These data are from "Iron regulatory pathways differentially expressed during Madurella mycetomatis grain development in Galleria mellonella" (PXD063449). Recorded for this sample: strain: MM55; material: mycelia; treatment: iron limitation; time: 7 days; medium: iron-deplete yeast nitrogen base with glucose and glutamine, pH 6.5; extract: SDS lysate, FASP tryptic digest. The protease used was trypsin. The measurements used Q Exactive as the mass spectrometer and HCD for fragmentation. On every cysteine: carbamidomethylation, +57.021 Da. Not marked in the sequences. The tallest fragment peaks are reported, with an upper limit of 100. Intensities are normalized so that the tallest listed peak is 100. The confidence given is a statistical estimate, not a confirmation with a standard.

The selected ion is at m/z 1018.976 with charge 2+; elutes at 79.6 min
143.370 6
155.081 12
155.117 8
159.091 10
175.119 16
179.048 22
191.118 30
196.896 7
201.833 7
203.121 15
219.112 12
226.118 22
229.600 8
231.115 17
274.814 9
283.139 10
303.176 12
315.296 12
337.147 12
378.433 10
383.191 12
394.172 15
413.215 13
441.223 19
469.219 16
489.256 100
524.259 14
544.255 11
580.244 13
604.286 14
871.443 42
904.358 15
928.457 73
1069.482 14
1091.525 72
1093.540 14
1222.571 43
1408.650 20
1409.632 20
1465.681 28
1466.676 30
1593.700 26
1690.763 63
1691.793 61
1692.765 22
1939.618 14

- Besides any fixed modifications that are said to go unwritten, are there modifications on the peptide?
  No.

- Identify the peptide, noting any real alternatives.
  AFQPGAGWMYGPGLDWAGR
Probability: 99%

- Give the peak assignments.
  155.081 is PG internal; 159.091 is imm(W); 175.119 is y1; 191.118 is a2; 219.112 is b2; 226.118 is QP internal; 283.139 is QPG internal; 303.176 is y3; 383.191 is PGLD internal; 469.219 is PGAGW internal; 489.256 is y4; 604.286 is y5; 871.443 is y8; 928.457 is y9; 1091.525 is y10; 1222.571 is y11; 1408.650 is y12; 1465.681 is y13; 1466.676 is y13 isotope; 1593.700 is y15; 1690.763 is y16

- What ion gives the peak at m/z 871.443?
  m/z 871.443: y8, the last 8 residues (PGLDWAGR), charge 1+.